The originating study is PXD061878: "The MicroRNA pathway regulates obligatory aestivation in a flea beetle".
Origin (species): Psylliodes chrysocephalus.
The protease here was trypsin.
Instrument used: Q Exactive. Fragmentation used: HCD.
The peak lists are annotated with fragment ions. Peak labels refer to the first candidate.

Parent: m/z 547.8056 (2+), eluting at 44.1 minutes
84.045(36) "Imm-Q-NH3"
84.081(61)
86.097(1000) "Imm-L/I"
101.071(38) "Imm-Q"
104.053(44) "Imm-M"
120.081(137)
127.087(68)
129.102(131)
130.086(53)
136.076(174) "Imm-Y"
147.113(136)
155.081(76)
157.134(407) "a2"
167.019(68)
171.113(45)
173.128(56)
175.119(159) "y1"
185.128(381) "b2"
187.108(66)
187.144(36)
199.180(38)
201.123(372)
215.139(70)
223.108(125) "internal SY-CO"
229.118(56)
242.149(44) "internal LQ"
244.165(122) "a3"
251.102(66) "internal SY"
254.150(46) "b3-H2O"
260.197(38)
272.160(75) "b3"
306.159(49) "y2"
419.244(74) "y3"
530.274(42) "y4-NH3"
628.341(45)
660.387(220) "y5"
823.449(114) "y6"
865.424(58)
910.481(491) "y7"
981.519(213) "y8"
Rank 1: IASYLQIMR
Match confidence: firm
Mods: none
Theoretical neutral mass: 1093.5954 Da
Bond coverage: 7 of 8
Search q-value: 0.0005
Source protein: Vitellogenin domain-containing protein (PSYICH_LOCUS4632, A0A9P0G871)
Organism: Psylliodes chrysocephalus
Residues whose order the peaks leave open: L5-Q6